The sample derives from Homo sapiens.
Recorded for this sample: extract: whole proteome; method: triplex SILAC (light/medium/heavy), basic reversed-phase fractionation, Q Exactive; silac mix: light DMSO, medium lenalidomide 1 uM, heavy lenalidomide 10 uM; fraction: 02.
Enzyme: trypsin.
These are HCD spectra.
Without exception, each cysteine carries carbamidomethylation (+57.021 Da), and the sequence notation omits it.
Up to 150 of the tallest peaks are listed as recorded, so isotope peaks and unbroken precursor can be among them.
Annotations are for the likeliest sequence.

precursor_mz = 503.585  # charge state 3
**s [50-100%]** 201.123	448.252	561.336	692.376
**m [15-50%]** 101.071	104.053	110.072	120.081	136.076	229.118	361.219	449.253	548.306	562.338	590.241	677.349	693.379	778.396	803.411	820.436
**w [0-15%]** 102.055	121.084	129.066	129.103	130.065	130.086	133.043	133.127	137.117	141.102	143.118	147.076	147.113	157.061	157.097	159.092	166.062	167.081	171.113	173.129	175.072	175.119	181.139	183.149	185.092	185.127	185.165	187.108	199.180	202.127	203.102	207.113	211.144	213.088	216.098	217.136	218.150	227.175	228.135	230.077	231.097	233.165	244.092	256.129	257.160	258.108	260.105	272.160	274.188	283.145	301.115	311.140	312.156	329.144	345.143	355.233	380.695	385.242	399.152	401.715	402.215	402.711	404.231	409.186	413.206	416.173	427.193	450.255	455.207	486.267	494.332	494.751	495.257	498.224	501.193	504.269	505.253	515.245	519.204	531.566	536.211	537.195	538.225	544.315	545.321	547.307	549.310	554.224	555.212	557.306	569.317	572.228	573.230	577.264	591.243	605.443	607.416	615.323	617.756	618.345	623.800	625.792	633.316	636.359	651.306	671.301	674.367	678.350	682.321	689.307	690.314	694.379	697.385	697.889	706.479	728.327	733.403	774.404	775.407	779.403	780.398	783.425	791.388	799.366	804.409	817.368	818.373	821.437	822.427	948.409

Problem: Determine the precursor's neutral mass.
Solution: Taking the proton mass 1.00728 off the m/z and then multiplying by 3 gives 1507.733 Da.

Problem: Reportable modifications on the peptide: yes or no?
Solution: No, none.

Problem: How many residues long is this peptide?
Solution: 14 residues long.

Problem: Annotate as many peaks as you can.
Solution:
y1 +R	175.119
y2 +V	274.188
y3 +S	361.219
y4 +S	448.252
y5 +L	561.336
y6 +M	692.376
y7 +Q	820.436
b2 +SS	175.072
b5 +SQE	519.204
b6 +A	590.241
b7 +V	689.307
b8 +Q	817.368
b9 +M	948.409
y2-17	257.160
y6-18	674.367
y7-17	803.411
y7-18^2	401.715
y11-18^2	615.323
b2-18	157.061
b3-18	244.092
b5-18	501.193
b6-18	572.228
b7-18	671.301
a2	147.076
internal AV-28	143.118
internal AV	171.113
internal LS-28	173.129
internal SV	187.108
internal LS	201.123
internal SQ	216.098
internal VQ	228.135
internal QE	258.108
internal QM	260.105
internal QEA	329.144
internal SQE	345.143
Imm-Q	101.071
Imm-E	102.055
Imm-M	104.053
internal LS 13C	202.127
y7-18^2 13C	402.215
y4 13C	449.253
y4 13C2	450.255
y5 13C	562.338
b6-18 13C	573.230
b6 13C	591.243
b7 13C	690.314
y6 13C	693.379
y6 13C2	694.379
y7-17 13C	804.409
b8 13C	818.373
y7 13C	821.437

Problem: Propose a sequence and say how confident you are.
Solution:
1. SSSQEAVQMLSSVR 99%

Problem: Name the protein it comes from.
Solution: Tetratricopeptide repeat protein 27 (TTC27, Q6P3X3), residues 779 to 792.

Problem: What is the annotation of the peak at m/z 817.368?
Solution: The signal at m/z 817.368 corresponds to b8, namely the first 8 residues (SSSQEAVQ), charge 1+.

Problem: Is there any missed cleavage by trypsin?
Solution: The peptide contains none.

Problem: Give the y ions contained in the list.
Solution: y1, y2, y3, y4, y5, y6 and y7.